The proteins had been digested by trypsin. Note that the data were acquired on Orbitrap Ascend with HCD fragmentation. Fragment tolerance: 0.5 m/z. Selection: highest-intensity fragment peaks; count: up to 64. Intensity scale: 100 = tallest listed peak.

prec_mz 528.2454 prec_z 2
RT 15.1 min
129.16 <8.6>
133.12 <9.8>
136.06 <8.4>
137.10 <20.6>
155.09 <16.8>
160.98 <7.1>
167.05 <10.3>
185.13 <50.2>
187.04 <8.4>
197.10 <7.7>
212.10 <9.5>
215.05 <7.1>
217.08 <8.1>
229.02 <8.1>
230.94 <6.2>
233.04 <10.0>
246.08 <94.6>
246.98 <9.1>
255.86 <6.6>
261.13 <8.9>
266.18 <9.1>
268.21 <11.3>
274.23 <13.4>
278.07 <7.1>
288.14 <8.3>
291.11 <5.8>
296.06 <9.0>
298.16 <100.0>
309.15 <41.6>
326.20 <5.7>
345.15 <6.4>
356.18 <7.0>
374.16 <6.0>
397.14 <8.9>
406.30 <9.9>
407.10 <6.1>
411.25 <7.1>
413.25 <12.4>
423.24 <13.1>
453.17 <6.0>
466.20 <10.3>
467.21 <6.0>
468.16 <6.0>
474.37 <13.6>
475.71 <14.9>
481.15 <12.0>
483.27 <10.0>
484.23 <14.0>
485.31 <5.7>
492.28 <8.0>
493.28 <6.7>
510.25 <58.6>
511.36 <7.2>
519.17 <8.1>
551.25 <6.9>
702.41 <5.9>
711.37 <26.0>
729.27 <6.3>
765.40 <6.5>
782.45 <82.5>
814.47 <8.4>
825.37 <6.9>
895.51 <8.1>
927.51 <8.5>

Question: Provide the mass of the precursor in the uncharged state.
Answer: The neutral mass is 1054.476 Da, from (m/z − 1.00728) × 2.

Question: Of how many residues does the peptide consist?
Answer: 9 residues long.

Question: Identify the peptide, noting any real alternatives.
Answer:
  C[Carbamidomethyl]IAC[Carbamidomethyl]QNPGK[Label:13C(6)15N(2)] (confidence 0.99)

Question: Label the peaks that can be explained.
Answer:
155.09 → y1
212.10 → y2
309.15 → y3
423.24 → y4
551.25 → y5
711.37 → y6
356.18 → y6^2
782.45 → y7
895.51 → y8
274.23 → b2
345.15 → b3
137.10 → y1-H2O
291.11 → y3-H2O
765.40 → y7-NH3
729.27 → b6-H2O
133.12 → a1
246.08 → a2
519.17 → p-H2O^2

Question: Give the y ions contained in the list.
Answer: y1, y2, y3, y4, y5, y6, y7 and y8.

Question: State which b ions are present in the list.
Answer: b2 and b3.